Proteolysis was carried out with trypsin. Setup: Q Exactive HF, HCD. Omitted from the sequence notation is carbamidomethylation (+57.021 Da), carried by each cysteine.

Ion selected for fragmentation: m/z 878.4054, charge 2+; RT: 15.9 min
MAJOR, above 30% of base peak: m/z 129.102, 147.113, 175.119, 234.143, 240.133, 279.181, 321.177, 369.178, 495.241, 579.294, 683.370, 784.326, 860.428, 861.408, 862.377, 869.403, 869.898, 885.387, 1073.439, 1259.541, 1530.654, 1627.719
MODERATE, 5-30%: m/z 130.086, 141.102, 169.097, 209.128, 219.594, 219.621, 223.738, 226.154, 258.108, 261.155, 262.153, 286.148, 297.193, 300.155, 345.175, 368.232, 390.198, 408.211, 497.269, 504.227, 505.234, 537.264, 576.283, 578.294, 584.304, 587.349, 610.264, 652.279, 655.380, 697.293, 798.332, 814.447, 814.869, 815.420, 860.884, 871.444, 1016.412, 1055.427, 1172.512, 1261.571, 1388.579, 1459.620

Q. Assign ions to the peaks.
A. y(1) (147.113), y(2) (234.143), y(3) (321.177), y(4) (408.211), y(5) (495.241), y(6) (610.264), y(7) (697.293), y(8) (784.326), y(9) (885.387), y(10) (1016.412), y(11) (1073.439), y(12) (1172.512), y(13) (1259.541), y(14) (1388.579), y(15) (1459.620), y(16) (1530.654), y(17) (1627.719), b(2) (226.154), b(3) (297.193), b(4) (368.232), b(5) (497.269), b(6) (584.304), b(7) (683.370), b(9) (871.444), b(13) (1261.571), y(1)-H2O (129.102), y(1)-NH3 (130.086), y(4)-H2O (390.198), y(11)-H2O (1055.427), b(2)-NH3 (209.128), b(3)-H2O (279.181), a(7) (655.380), prec-H2O^2 (869.403), prec-NH3^2 (869.898), int. PA-CO (141.102), int. PA (169.097), int. PAA (240.133), int. PAAE (369.178)

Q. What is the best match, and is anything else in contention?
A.
#1 KPAAESVGMTSSN(+0.98)SSSSK (99%)

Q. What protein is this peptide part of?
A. Serine/threonine-protein kinase 33 (Stk33, Q924X7), residues 435 to 452.

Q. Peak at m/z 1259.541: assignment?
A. At m/z 1259.541: y(13), corresponding to the last 13 residues (SVGMTSSNSSSSK), charge 1+.